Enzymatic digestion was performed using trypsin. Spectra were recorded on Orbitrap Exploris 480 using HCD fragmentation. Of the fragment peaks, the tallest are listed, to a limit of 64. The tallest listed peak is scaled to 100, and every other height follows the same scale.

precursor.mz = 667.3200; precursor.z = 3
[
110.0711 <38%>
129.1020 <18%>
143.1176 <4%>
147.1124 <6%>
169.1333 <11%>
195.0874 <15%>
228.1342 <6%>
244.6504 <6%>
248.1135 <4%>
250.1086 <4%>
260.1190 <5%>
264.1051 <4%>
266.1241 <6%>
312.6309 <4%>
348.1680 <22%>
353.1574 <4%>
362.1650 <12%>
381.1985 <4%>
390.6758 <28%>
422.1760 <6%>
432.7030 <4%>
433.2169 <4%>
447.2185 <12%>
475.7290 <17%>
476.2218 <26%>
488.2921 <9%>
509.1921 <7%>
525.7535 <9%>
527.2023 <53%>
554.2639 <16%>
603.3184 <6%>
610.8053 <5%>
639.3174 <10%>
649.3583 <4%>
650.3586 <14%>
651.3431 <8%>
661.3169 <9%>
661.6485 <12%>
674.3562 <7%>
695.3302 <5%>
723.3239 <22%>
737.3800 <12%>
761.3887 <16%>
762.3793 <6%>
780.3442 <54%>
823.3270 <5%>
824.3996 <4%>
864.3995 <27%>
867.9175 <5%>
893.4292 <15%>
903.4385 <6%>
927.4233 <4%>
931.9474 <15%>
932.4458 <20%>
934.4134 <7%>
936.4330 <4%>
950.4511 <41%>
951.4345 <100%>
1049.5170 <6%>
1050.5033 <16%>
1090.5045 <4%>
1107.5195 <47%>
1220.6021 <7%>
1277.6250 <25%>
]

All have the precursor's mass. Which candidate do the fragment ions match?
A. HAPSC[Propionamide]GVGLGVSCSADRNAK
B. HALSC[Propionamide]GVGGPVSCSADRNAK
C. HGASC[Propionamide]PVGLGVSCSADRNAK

Option: C; peptide: HGASC[Propionamide]PVGLGVSCSADRNAK.

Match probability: 0.90
Ion assignments:
- 951.4345: y9
- 780.3442: b8
- 527.2023: b5
- 1107.5195: y11
- 950.4511: b10
- 110.0711: H immonium
- 390.6758: b8 2+
- 864.3995: y8
- 476.2218: y9 2+
- 1277.6250: y13
- 723.3239: b7
- 932.4458: b10-H2O
- 129.1020: y1-H2O
- 475.7290: b10 2+
- 1050.5033: y10
- 554.2639: y11 2+
- 761.3887: y7
- 893.4292: b9
- 195.0874: b2
- 931.9474: y19 2+
- 737.3800: y15 2+
- 661.6485: precursor-NH3 3+
- 447.2185: b9 2+
- 362.1650: b7 2+
- 639.3174: y13 2+
- 488.2921: y4
- 525.7535: y10 2+
- 661.3169: precursor-H2O 3+
- 509.1921: b5-H2O
- 674.3562: y6
- 1220.6021: y12
- 147.1124: y1
- 1049.5170: b11
- 266.1241: b3
- 903.4385: y18 2+
- 228.1342: internal-GLG
- 244.6504: y4 2+
- 603.3184: y5
- 695.3302: a7
- 610.8053: y12 2+
- 867.9175: y17 2+
- 381.1985: y7 2+
- 312.6309: b6 2+
- 927.4233: b19 2+
- 353.1574: b4
- 824.3996: y16 2+
- 432.7030: y8 2+
- 248.1135: b3-H2O
- 264.1051: b5 2+